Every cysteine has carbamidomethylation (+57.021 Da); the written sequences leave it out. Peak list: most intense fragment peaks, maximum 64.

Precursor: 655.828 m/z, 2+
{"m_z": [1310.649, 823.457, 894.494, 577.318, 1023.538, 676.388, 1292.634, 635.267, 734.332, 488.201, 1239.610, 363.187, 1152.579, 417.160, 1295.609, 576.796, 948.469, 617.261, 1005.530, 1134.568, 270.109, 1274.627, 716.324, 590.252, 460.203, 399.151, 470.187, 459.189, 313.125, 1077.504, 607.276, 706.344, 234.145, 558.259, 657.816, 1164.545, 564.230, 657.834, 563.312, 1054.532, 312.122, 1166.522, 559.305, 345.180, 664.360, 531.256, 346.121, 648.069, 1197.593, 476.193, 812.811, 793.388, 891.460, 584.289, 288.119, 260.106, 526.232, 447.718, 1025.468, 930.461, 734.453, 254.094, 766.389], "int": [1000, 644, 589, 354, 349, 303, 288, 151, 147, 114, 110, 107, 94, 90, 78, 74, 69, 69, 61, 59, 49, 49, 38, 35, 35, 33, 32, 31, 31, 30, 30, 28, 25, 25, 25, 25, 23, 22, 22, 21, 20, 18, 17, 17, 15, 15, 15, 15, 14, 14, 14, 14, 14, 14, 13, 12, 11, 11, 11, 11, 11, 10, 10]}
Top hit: ASEEAFVK[hydroxyisobutyryl]ESK
How sure: 90%
Lower-ranked matches: none
Modifications: hydroxyisobutyrylation on K8
Elemental formula: C57H91N13O22
Calculated mass: 1309.6402 Da
Matched intensity: 84%
Backbone bonds with an ion: 10 of 10
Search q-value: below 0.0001
Residues whose order the peaks leave open: none
Identified fragments:
y2	234.15
b3-H2O	270.11
b3	288.12
y3-H2O	345.18
y3	363.19
b4-H2O	399.15
b4	417.16
a5	460.20
b5-H2O	470.19
b5	488.20
y4-H2O	559.31
y9²⁺	576.80
y4	577.32
a6	607.28
b6-H2O	617.26
b6	635.27
y5	676.39
a7	706.34
b7-H2O	716.32
b7	734.33
y6	823.46
y7	894.49
b8-H2O	930.46
b8	948.47
y8-H2O	1005.53
y8	1023.54
b9	1077.50
y9-H2O	1134.57
y9	1152.58
b10	1164.55
y10	1239.61
prec	1310.65

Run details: Source organism: Mus musculus. Recorded for this sample: material: kidney. For digestion, trypsin was used. The mass spectrometer used for acquisition was timsTOF Pro. Charge deconvolution was applied to those fragments whose charge was readable.